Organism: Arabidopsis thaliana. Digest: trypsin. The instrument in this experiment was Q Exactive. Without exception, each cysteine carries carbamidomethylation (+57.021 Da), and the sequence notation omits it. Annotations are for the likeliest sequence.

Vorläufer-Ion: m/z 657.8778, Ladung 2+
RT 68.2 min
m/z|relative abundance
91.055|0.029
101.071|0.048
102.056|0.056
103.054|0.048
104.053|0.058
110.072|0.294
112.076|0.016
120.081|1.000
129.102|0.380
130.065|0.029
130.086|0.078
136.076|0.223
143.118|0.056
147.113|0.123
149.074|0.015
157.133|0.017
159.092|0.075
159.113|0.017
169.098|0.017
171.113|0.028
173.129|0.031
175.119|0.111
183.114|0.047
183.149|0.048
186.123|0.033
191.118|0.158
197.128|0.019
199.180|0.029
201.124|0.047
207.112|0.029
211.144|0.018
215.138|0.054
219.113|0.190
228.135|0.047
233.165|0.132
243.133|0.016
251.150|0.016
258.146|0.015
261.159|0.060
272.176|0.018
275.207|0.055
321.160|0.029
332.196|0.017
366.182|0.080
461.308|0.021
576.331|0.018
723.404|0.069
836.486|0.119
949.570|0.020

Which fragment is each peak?
147.113 y(1) +K; 275.207 y(2) +K; 461.308 y(4) +SV; 576.331 y(5) +D; 723.404 y(6) +F; 836.486 y(7) +L; 949.570 y(8) +I; 219.113 b(2) +FA; 366.182 b(3) +F; 129.102 y(1)-H2O; 130.086 y(1)-NH3; 191.118 a(2); 233.165 FI-CO internal; 261.159 FI internal; 332.196 AFI internal; 120.081 imm. F

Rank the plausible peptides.
FAFILFDSVKK
Probability: 99%